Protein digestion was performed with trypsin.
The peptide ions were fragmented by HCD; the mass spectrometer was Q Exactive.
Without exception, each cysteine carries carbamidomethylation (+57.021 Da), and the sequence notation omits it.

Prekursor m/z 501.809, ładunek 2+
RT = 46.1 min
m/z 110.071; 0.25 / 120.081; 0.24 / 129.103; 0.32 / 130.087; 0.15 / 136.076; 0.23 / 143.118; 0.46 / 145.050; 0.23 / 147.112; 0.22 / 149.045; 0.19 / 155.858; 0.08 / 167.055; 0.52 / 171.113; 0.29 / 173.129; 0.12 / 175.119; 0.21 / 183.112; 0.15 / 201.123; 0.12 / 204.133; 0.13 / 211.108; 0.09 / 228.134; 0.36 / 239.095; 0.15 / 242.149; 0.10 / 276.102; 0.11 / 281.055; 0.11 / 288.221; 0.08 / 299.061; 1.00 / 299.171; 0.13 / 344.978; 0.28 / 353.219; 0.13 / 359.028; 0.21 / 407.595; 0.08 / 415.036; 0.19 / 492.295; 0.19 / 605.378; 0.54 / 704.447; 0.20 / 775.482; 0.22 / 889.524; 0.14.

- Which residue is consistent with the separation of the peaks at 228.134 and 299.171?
  A difference of 71.037 is observed; it matches alanine (A), residue mass 71.037.

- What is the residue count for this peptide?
  Residues: 9.

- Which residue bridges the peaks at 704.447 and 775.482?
  Difference 71.035, in line with alanine (A) (residue mass 71.037).

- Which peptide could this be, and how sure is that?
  {"LNAVLFAVR": 0.99}

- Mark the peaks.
  175.119 -> y1 | 492.295 -> y4 | 605.378 -> y5 | 704.447 -> y6 | 775.482 -> y7 | 889.524 -> y8 | 228.134 -> b2 | 299.171 -> b3 | 211.108 -> b2-NH3 | 120.081 -> immonium F